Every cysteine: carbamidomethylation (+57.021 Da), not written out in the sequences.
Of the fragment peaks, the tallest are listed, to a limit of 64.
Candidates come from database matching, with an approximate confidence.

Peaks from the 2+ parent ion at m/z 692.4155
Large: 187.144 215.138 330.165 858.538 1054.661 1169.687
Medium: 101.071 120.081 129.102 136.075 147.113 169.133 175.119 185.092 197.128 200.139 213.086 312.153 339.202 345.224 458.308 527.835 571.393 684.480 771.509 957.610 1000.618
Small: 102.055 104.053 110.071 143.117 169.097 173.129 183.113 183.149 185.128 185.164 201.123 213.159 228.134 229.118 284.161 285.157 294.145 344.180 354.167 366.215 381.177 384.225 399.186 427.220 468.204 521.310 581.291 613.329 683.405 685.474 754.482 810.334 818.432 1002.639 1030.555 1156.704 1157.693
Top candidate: TIDPVSSLIIGLR
Estimated probability: 99%
Error: +2.3 ppm | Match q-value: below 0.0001 | Neutral mass: 1382.816 Da | Stretches of unproven order: T1-I2, G11-L12
What each peak is: 173.129 int(SL-CO) | 175.119 y1+ | 183.113 int(SL-H2O) | 185.092 int(DP-CO) | 187.144 a2+ | 197.128 b2-H2O+ | 201.123 int(SL) | 213.086 int(DP) | 215.138 b2+ | 229.118 int(ID) | 284.161 int(PVS) | 312.153 b3-H2O+ | 330.165 b3+ | 345.224 y3+ | 399.186 int(DPVS) | 427.220 b4+ | 458.308 y4+ | 527.835 y10++ | 571.393 y5+ | 683.405 p-H2O++ | 684.480 y6+ | 754.482 y7-NH3+ | 771.509 y7+ | 858.538 y8+ | 957.610 y9+ | 1054.661 y10+ | 1169.687 y11+

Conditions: Proteolysis was carried out with trypsin. Setup: Orbitrap Exploris 480, HCD.